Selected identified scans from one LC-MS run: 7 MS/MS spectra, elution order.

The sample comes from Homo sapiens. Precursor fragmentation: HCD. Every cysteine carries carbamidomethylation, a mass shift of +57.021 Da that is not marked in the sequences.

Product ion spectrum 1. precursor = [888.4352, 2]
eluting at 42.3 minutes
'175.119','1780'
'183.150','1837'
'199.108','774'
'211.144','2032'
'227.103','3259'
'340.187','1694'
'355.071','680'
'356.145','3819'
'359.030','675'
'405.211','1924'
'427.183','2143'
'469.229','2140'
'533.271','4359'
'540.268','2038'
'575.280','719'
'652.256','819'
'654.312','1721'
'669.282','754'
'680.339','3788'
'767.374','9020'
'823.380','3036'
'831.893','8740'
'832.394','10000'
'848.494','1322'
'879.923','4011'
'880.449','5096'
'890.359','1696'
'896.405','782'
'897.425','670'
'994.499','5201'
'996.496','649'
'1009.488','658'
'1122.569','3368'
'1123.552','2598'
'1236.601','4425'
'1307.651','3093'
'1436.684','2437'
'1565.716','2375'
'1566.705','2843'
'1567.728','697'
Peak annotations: 175.119 is y1, 405.211 is y3, 533.271 is y5, 680.339 is y6, 767.374 is y7, 880.449 is y8, 994.499 is y9, 1122.569 is y10, 1236.601 is y11, 1307.651 is y12, 1436.684 is y13, 1565.716 is y14, 831.893 is y15²⁺, 211.144 is b2, 340.187 is b3, 469.229 is b4, 540.268 is b5, 654.312 is b6, 896.405 is b8, 1009.488 is b9, 823.380 is y15-NH3²⁺, 183.150 is a2, 879.923 is precursor-NH3²⁺, 199.108 is internal PE-CO, 227.103 is internal PE, 356.145 is internal PEE, 427.183 is internal PEEA, 669.282 is internal PEEANQ, 832.394 is y15²⁺ iso1
Putative peptide: IPEEANQNLSFGATER
Estimated confidence: firm, 99%
Precursor mass error: +4.1 ppm | Share of listed intensity explained: 88%

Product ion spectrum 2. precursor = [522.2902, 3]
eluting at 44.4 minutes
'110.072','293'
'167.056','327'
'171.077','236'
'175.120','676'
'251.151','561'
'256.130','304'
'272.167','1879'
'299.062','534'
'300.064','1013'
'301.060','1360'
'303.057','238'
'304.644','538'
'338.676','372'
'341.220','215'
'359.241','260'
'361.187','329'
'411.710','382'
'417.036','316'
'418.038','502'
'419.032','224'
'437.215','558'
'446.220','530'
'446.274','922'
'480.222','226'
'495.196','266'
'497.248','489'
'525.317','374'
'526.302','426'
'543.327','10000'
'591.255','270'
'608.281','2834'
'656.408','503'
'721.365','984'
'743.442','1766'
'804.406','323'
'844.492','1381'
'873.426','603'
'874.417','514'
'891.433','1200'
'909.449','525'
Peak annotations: 175.120 is y1, 359.241 is y3, 446.274 is y4, 543.327 is y5, 272.167 is y5²⁺, 656.408 is y6, 743.442 is y7, 844.492 is y8, 251.151 is b2, 480.222 is b4, 608.281 is b5, 304.644 is b5²⁺, 721.365 is b6, 361.187 is b6²⁺, 411.710 is b7²⁺, 909.449 is b8, 525.317 is y5-H2O, 526.302 is y5-NH3, 591.255 is b5-NH3, 804.406 is b7-H2O, 891.433 is b8-H2O, 446.220 is b8-H2O²⁺, 256.130 is internal PSA, 495.196 is internal HDNQ, 110.072 is immonium H
Putative peptide: IHDNQLTSLPSAIR
Estimated confidence: firm, 99%
Precursor mass error: +7.6 ppm | Share of listed intensity explained: 79%

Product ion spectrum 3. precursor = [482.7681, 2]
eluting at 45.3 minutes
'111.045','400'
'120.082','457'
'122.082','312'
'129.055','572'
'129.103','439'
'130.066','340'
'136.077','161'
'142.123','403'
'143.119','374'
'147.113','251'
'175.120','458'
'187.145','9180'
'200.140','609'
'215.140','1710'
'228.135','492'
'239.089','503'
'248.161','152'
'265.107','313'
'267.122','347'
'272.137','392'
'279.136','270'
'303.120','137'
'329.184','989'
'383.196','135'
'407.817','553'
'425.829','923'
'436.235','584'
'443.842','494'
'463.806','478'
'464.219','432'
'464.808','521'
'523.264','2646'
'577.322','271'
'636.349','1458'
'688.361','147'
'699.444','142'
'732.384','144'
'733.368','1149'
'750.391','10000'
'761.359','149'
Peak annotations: 175.120 is y1, 436.235 is y3, 523.264 is y4, 636.349 is y5, 750.391 is y6, 215.140 is b2, 329.184 is b3, 272.137 is y2-NH3, 732.384 is y6-H2O, 733.368 is y6-NH3, 187.145 is a2, 200.140 is internal IN-CO, 228.135 is internal IN, 120.082 is immonium F
Putative peptide: TINLSFNR
Estimated confidence: firm, 99%
Precursor mass error: +8.1 ppm | Share of listed intensity explained: 77%

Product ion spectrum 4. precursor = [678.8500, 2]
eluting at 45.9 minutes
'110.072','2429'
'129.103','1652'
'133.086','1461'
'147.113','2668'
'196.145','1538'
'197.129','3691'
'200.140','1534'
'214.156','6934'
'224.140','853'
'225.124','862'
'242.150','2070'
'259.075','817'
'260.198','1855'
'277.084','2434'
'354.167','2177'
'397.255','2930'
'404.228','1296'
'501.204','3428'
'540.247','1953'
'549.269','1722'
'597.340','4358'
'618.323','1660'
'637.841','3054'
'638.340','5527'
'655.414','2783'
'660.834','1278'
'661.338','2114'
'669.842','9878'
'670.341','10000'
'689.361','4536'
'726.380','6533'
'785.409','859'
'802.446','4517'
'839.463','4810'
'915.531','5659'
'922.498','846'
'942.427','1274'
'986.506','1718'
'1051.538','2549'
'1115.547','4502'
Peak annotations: 147.113 is y1, 260.198 is y2, 397.255 is y3, 597.340 is y5, 726.380 is y6, 839.463 is y7, 986.506 is y8, 1115.547 is y9, 242.150 is b2, 129.103 is y1-H2O, 922.498 is y8-CH4SO, 1051.538 is y9-CH4SO, 549.269 is y9-H2O²⁺, 224.140 is b2-H2O, 225.124 is b2-NH3, 354.167 is b3-NH3, 501.204 is b4-NH3, 942.427 is b8-H2O, 540.247 is b9-H2O²⁺, 214.156 is a2, 669.842 is precursor-H2O²⁺, 259.075 is internal EM(ox)-H2O, 277.084 is internal EM(ox), 110.072 is immonium H, 670.341 is precursor-H2O²⁺ iso1
Putative peptide: QIEM(ox)LEAEHLK
Estimated confidence: firm, 99%
Precursor mass error: +7.3 ppm | Share of listed intensity explained: 66%

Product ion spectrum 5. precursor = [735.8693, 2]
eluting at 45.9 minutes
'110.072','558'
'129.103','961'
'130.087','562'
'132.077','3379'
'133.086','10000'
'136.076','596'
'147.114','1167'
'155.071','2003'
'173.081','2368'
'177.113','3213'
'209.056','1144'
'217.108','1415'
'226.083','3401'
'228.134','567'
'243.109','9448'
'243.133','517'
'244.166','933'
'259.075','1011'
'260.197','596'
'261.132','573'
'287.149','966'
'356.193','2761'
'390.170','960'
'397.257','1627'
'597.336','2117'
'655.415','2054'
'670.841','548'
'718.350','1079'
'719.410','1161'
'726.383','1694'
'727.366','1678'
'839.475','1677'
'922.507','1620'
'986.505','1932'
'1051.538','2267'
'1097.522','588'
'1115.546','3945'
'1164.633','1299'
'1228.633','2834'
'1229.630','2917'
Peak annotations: 147.114 is y1, 260.197 is y2, 397.257 is y3, 597.336 is y5, 726.383 is y6, 839.475 is y7, 986.505 is y8, 1115.546 is y9, 1228.633 is y10, 243.109 is b2, 356.193 is b3, 129.103 is y1-H2O, 130.087 is y1-NH3, 922.507 is y8-CH4SO, 1097.522 is y9-H2O, 1164.633 is y10-CH4SO, 226.083 is b2-NH3, 727.366 is precursor-NH3²⁺, 390.170 is internal IEM(ox), 110.072 is immonium H, 1229.630 is y10 iso1
Putative peptide: NQIEM(ox)LEAEHLK
Estimated confidence: firm, 99%
Precursor mass error: +3.8 ppm | Share of listed intensity explained: 55%

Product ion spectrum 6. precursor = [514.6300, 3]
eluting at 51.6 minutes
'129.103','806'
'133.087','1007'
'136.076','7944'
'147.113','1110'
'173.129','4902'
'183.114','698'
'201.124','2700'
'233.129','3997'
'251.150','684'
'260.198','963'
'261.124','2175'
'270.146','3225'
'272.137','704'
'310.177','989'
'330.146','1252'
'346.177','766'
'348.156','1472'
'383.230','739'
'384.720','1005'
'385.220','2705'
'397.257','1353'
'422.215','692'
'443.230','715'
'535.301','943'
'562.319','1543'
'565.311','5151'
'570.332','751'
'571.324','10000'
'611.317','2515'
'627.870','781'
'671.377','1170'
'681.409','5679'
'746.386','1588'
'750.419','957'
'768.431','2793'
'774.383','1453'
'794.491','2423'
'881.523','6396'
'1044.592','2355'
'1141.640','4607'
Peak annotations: 147.113 is y1, 260.198 is y2, 397.257 is y3, 681.409 is y6, 794.491 is y7, 881.523 is y8, 1044.592 is y9, 1141.640 is y10, 571.324 is y10²⁺, 627.870 is y11²⁺, 671.377 is y12²⁺, 201.124 is b2, 129.103 is y1-H2O, 562.319 is y10-H2O²⁺, 183.114 is b2-H2O, 270.146 is b3-H2O, 383.230 is b4-H2O, 173.129 is a2, 233.129 is internal PY-CO, 251.150 is internal LH, 261.124 is internal PY, 330.146 is internal PYS-H2O, 348.156 is internal PYS, 422.215 is internal GNLH, 136.076 is immonium Y
Putative peptide: ISSLPYSLGNLHLK
Estimated confidence: firm, 99%
Precursor mass error: +4.4 ppm | Share of listed intensity explained: 74%

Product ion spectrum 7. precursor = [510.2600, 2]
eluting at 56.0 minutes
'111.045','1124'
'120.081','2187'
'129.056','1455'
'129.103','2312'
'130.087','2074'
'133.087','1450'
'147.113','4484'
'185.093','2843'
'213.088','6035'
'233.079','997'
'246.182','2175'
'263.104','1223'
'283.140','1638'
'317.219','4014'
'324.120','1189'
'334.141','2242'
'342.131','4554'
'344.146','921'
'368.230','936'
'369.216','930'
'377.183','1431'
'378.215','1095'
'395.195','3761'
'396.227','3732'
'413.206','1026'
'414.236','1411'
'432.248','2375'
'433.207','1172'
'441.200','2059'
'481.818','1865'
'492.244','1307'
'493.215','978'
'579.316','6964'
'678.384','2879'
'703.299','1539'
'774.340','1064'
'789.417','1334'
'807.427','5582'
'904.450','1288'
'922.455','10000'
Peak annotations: 147.113 is y1, 246.182 is y2, 317.219 is y3, 432.248 is y4, 579.316 is y5, 678.384 is y6, 807.427 is y7, 922.455 is y8, 213.088 is b2, 342.131 is b3, 441.200 is b4, 703.299 is b6, 774.340 is b7, 129.103 is y1-H2O, 130.087 is y1-NH3, 414.236 is y4-H2O, 789.417 is y7-H2O, 904.450 is y8-H2O, 324.120 is b3-H2O, 185.093 is a2, 413.206 is a4, 263.104 is internal FD, 334.141 is internal FDA, 344.146 is internal DEV, 433.207 is internal VFDA, 120.081 is immonium F
Putative peptide: PDEVFDAVK
Estimated confidence: firm, 99%
Precursor mass error: +8.2 ppm | Share of listed intensity explained: 77%